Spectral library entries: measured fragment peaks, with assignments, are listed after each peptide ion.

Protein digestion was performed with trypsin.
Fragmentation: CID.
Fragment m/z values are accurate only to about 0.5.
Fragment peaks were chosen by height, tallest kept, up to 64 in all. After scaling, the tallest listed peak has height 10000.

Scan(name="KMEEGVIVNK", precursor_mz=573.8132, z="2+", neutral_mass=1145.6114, masses=[226.1, 261.0, 360.1, 446.2, 499.1, 500.0, 502.9, 508.2, 509.9, 511.0, 511.7, 512.7, 516.1, 517.0, 519.0, 525.5, 527.9, 529.1, 539.1, 541.8, 543.0, 551.1, 552.0, 553.4, 555.0, 556.0, 557.0, 559.4, 561.2, 564.1, 565.0, 565.8, 602.0, 602.6, 629.0, 630.2, 645.6, 646.4, 666.4, 670.7, 673.9, 694.4, 709.9, 710.7, 757.9, 758.9, 765.8, 769.2, 770.0, 774.8, 775.5, 776.1, 787.2, 788.0, 886.1, 887.2, 888.1, 889.0, 944.3, 1000.1, 1002.9, 1018.2, 1019.2, 1020.3], heights=[388, 845, 800, 332, 690, 573, 399, 652, 362, 807, 1036, 506, 486, 1370, 448, 1405, 360, 705, 675, 842, 1484, 712, 1622, 936, 1741, 2310, 1960, 898, 857, 1714, 3540, 2834, 424, 380, 404, 431, 980, 405, 345, 328, 363, 900, 732, 1862, 676, 426, 942, 326, 436, 10000, 2537, 2317, 620, 466, 1368, 1324, 959, 336, 319, 334, 370, 2026, 573, 722], annotation=["", "y2", "y3", "", "", "", "", "", "", "", "", "", "", "", "", "", "", "", "", "", "", "", "", "", "y5-17", "", "", "", "", "", "prec-18(2+)", "", "", "", "y6", "", "", "", "", "", "b6", "", "", "", "", "", "", "b7-18", "b7-17", "", "", "", "b7", "", "b8", "", "", "", "", "", "", "y9", "y9 13C", ""])
ID confidence: 0.85